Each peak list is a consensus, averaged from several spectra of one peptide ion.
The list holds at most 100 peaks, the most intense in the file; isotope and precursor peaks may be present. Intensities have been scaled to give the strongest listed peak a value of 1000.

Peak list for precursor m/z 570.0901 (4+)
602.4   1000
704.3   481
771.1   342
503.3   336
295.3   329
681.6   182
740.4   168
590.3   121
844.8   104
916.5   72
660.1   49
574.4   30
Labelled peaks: y4++ = 295.3, y5 +D = 704.3, y7 +IV = 916.5, b2 +[+304.2054]-VV = 503.3, b3 +V = 602.4, b10++ = 681.6, b13++ +IVD = 844.8, a3 = 574.4
Hits:
1. [+304.2054]-VVVHPLVLLSIVDHYNR (90%)
Chemical formula: C99[13C]7H173N28[15N]O26
Explained intensity: 79%
From protein: 26S proteasome non-ATPase regulatory subunit 7 homolog A (RPN8A, O24412)
Location: 17-33
Stretches of unproven order: V1-V2, H4-S10, I11-V12, H14-R17

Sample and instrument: This sample is of Arabidopsis thaliana origin. For these spectra the fragmentation method was CID. Low-resolution MS/MS; allow 0.5 m/z on fragment masses.